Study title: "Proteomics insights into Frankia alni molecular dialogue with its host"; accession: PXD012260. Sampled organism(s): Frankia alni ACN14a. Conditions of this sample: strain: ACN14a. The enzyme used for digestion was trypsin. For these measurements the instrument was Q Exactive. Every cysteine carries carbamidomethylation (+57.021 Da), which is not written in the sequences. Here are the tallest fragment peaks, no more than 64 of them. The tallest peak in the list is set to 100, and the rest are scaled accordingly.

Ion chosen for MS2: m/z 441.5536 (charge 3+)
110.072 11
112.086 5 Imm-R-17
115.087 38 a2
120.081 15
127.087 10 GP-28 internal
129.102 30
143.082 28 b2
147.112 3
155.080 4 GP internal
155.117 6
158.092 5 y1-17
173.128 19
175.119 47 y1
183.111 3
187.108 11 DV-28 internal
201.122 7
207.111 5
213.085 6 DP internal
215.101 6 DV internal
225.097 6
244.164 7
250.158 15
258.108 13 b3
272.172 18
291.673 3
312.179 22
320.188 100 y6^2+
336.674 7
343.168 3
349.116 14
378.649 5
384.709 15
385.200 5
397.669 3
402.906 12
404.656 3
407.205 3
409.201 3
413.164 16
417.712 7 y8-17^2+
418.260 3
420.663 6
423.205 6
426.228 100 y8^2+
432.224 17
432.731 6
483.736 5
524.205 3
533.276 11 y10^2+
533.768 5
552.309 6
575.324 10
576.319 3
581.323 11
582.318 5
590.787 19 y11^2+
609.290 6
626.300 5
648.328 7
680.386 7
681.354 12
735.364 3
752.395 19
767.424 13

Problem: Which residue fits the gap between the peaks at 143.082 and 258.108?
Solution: The peaks are 115.026 apart, matching aspartate (D) with residue mass 115.027.

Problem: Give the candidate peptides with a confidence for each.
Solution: AADVDPDGPPGRR (0.99)

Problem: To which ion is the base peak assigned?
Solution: The peak at m/z 320.188 comes from y6^2+, that is, the last 6 residues (GPPGRR), charge 2+.

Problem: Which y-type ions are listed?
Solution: y1, y6, y8, y10 and y11.

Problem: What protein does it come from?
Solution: ATP-dependent RNA helicase (FRAAL2885, Q0RLS5), residues 745 to 757.

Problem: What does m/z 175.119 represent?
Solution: The ion at m/z 175.119 is y1, corresponding to the last residue (R), charge 1+.